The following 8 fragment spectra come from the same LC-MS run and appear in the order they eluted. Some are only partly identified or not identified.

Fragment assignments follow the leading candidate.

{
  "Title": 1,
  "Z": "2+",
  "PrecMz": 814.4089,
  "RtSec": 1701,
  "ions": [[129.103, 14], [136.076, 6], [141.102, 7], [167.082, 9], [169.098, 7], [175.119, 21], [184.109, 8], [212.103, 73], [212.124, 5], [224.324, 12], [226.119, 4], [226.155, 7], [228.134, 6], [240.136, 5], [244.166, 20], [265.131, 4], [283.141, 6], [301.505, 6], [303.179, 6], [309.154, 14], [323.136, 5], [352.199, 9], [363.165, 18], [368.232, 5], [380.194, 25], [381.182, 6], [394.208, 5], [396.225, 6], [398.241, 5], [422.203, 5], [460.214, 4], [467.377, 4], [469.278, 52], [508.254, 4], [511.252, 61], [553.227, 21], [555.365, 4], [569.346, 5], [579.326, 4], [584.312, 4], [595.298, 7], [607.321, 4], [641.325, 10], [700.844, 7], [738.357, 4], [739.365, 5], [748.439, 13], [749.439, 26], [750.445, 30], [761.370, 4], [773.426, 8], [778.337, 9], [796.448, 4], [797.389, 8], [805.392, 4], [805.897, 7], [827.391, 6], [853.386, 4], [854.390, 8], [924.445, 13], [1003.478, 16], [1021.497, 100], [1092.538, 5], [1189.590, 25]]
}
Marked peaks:
  244.17 y2 +PK
  469.28 y5 +GPA
  641.33 y7 +GN(deam)
  827.39 y9 +AD
  924.45 y10 +P
  1021.50 y11 +P
  511.25 y11^2+
  1092.54 y12 +A
  1189.59 y13 +P
  595.30 y13^2+
  700.84 y15^2+ +PN
  228.13 b3 +AGV
  607.32 b7
  129.10 y1-H2O
  226.16 y2-H2O
  1003.48 y11-H2O
  422.20 b5-NH3
  579.33 a7
  805.90 p-NH3^2+
  141.10 internal-PA-CO
  169.10 internal-PA
  184.11 internal-PN-CO
  212.10 internal-PN
  226.12 internal-GPA
  283.14 internal-NPA
  309.15 internal-PNP
  380.19 internal-PNPA
  553.23 internal-PPADGN(deam)
ID: AGVPNPAPPADGN(deam)GPAPK
How sure: firm

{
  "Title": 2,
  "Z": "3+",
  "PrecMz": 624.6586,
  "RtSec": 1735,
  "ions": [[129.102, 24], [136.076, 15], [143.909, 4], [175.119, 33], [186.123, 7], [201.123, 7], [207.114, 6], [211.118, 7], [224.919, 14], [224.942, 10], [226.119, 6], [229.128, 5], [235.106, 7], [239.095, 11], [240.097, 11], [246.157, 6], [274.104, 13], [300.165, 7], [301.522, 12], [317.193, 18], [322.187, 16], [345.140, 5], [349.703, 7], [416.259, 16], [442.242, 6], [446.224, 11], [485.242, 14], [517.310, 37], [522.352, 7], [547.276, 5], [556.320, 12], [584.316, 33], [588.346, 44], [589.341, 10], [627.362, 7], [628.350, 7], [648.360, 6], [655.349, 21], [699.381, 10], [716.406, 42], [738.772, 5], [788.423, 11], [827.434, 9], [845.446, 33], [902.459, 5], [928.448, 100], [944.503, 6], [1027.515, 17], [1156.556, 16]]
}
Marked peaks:
  175.12 y1 +R
  246.16 y2 +A
  317.19 y3 +A
  416.26 y4 +V
  517.31 y5 +T
  588.35 y6 +A
  716.41 y7 +Q
  845.45 y8 +E
  485.24 b4
  584.32 b5 +V
  655.35 b6 +A
  928.45 b9 +TGD
  1027.52 b10 +V
  1156.56 b11 +E
  229.13 y2-NH3
  300.17 y3-NH3
  699.38 y7-NH3
  349.70 y7-H2O^2+
  827.43 y8-H2O
  556.32 a5
  201.12 internal-TV
  274.10 internal-TGD
  345.14 internal-ATGD
ID: (cam)-AREAVATGDVEQATVAAR
How sure: tentative
Not ruled out: ARE(cam)AVATGDVEQATVAAR - speculative

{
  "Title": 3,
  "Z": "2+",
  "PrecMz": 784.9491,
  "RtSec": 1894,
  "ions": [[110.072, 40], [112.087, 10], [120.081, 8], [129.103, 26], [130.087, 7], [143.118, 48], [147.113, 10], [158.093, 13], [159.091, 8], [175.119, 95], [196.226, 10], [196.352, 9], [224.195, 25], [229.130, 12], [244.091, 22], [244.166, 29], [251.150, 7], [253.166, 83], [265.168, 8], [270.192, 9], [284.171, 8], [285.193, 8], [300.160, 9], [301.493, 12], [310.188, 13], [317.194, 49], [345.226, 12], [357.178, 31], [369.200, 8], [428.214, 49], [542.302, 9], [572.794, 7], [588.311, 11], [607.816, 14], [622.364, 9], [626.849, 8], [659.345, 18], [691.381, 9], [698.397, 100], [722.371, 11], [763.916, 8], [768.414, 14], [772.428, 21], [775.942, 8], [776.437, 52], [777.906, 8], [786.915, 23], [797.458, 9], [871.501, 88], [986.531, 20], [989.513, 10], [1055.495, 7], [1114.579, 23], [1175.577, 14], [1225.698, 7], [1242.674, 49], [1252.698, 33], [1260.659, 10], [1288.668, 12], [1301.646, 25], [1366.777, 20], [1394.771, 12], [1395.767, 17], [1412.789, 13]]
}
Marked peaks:
  175.12 y1 +R
  317.19 y3 +AA
  588.31 y6 +AAE
  659.35 y7 +A
  772.43 y8 +I
  871.50 y9 +V
  986.53 y10 +D
  1114.58 y11 +Q
  1242.67 y12 +K
  698.40 b5
  797.46 b6 +V
  1252.70 b11
  626.85 b11^2+
  1394.77 b13 +AA
  158.09 y1-NH3
  229.13 y2-NH3
  691.38 y13-NH3^2+
  310.19 b2-NH3
  143.12 a1
  1366.78 a13
  775.94 p-H2O^2+
  776.44 p-NH3^2+
  244.09 internal-QD
  112.09 imm. R-NH3
  1395.77 b13 isotope
ID: (cam)-IRKQDVIAAAEAAR
How sure: tentative
Not ruled out: IRK(cam)QDVIAAAEAAR - speculative

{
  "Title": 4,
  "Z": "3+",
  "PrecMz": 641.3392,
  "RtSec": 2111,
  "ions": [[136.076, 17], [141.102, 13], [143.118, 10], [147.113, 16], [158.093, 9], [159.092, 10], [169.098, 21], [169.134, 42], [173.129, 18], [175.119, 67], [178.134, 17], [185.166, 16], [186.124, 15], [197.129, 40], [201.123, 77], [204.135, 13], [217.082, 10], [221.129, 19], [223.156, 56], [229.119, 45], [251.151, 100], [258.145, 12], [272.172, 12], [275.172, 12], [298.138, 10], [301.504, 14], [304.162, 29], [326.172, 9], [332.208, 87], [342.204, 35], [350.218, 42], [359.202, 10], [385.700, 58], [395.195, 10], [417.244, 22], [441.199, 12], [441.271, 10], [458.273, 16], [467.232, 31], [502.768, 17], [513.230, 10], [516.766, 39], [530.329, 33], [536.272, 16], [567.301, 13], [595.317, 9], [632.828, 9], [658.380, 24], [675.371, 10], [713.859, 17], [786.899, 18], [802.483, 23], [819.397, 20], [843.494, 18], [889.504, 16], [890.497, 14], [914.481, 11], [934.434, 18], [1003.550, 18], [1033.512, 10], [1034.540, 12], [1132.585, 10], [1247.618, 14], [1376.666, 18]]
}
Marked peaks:
  175.12 y1 +R
  304.16 y2 +E
  417.24 y3 +L
  530.33 y4 +L
  802.48 y6 +SK(cam)
  889.50 y7 +S
  1003.55 y8 +N
  1132.59 y9 +E
  1247.62 y10 +D
  1376.67 y11 +E
  786.90 y13^2+ +PV
  251.15 b2 +HL
  350.22 b3 +V
  675.37 b6 +PVE
  1033.51 b9 +DEN
  158.09 y1-NH3
  332.21 b3-H2O
  223.16 a2
  326.17 internal-PVE
  441.20 internal-PVED
ID: HLVPVEDENSSK(cam)LLER
How sure: fair

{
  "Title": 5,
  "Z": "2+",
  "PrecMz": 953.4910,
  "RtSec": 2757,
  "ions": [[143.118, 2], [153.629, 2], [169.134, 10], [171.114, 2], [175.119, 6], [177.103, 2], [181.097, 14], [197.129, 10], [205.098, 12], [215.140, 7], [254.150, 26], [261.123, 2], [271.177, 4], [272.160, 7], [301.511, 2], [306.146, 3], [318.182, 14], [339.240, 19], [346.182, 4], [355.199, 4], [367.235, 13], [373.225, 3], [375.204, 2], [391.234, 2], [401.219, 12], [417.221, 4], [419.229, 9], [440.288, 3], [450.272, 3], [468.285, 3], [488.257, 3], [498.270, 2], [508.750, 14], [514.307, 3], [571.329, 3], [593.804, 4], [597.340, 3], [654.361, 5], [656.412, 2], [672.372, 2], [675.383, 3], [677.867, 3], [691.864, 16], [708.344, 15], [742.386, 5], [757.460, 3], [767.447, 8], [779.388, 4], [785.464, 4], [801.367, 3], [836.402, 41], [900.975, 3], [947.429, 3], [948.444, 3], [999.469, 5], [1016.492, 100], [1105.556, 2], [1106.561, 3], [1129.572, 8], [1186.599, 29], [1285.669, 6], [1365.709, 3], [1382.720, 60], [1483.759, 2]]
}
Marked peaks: nothing assigned
ID: unidentified

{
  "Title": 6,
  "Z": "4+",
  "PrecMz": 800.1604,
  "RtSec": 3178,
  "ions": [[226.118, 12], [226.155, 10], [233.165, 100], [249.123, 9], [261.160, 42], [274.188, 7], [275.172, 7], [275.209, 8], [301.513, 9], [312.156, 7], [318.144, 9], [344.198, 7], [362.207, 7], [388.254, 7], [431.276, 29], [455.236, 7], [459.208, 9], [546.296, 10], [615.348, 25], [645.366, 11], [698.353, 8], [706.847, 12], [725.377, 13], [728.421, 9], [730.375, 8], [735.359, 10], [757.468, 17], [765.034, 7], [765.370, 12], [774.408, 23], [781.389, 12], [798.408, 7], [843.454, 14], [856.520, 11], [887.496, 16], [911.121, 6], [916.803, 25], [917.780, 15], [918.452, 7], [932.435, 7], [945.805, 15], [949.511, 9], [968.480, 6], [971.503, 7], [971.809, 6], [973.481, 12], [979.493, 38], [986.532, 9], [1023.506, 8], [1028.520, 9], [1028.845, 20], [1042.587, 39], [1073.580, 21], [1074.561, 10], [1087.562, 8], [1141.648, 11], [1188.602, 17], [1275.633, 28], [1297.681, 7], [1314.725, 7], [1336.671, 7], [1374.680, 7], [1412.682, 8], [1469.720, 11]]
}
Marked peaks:
  431.28 y3 +QKR
  645.37 y5 +VD
  774.41 y6 +E
  887.50 y7 +L
  1188.60 y9 +DW
  1275.63 y10 +S
  1412.68 y11 +H
  706.85 y11^2+
  1469.72 y12 +G
  735.36 y12^2+
  798.41 y21^3+
  1374.68 y24^2+ +PEE
  916.80 y24^3+
  945.81 y25^3+ +S
  979.49 y26^3+ +T
  1028.52 y27^3+ +F
  261.16 b2 +IF
  362.21 b3 +T
  546.30 b5 +SP
  1073.58 b9
  344.20 b3-H2O
  233.17 a2
  249.12 internal-FT
ID: IFTSPEELRAGVGEQLGHSDWLEVDQKR as its M+1 isotope
How sure: firm

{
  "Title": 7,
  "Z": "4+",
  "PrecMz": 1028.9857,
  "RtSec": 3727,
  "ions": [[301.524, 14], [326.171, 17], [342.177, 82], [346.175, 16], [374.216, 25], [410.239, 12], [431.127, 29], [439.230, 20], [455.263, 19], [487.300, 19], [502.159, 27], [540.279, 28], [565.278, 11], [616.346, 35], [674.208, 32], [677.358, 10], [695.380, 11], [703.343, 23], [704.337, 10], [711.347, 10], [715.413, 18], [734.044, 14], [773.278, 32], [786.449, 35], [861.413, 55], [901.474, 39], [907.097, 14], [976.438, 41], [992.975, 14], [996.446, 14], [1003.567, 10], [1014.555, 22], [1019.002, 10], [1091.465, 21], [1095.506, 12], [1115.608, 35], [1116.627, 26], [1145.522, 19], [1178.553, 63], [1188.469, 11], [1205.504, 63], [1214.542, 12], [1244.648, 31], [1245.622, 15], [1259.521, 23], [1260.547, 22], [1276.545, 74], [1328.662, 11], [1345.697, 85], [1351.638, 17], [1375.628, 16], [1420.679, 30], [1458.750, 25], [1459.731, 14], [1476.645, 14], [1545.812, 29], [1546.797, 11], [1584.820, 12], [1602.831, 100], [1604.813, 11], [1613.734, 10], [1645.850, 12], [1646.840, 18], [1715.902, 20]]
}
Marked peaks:
  439.23 y3 +TYR
  540.28 y4 +T
  703.34 y5 +Y
  861.41 y7 +GT
  976.44 y8 +D
  1091.47 y9 +D
  1205.50 y10 +N
  1276.55 y11 +A
  1375.63 y12 +V
  1476.65 y13 +T
  1188.47 y10-NH3
  1259.52 y11-NH3
  1214.54 b12-NH3
  1613.73 b16-NH3
  1178.55 b23-NH3^2+
ID: C(cam)ATDAGDVIKAEKDGVIQEVSADYVTVANDDGTYTTYR as its M+2 isotope
How sure: good

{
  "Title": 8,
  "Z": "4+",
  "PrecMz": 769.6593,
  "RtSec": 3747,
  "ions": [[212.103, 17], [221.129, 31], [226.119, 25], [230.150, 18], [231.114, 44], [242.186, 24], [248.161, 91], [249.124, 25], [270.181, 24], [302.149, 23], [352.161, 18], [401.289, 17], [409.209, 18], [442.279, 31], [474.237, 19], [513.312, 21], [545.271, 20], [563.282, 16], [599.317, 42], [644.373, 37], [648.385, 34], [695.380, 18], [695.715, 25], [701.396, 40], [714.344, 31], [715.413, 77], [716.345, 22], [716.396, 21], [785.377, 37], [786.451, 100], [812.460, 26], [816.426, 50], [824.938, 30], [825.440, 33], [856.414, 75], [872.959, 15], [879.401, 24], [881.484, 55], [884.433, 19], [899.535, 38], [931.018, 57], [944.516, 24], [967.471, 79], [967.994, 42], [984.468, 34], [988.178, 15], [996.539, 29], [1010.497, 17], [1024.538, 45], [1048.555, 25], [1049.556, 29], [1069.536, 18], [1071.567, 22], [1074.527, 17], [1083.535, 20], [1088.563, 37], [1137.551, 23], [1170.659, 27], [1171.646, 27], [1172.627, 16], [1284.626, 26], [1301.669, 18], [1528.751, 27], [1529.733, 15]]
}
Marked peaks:
  248.16 y2 +TK
  599.32 y5 +HVD
  714.34 y6 +D
  785.38 y7 +A
  856.41 y8 +A
  984.47 y9 +Q
  1083.54 y10 +V
  249.12 b2 +FT
  563.28 b6
  824.94 b15^2+
  881.48 b16^2+ +L
  931.02 b17^2+ +V
  996.54 b18^2+ +M
  230.15 y2-H2O
  231.11 b2-H2O
  302.15 b3-H2O
  474.24 b5-H2O
  545.27 b6-H2O
  816.43 b15-NH3^2+
  872.96 b16-NH3^2+
  1172.63 b22-NH3^2+
  221.13 a2
  352.16 internal-DHV
  825.44 b15^2+ isotope
ID: FTATAAKPSFIREDLLVMVQAADHVDTK as its M+1 isotope
How sure: good

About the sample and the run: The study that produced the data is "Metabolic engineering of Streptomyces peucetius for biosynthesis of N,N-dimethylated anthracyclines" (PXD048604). Sampled organism(s): Streptomyces peucetius subsp. caesius. Cleavage enzyme: trypsin. The spectra come from Q Exactive HF, and fragmentation was by HCD.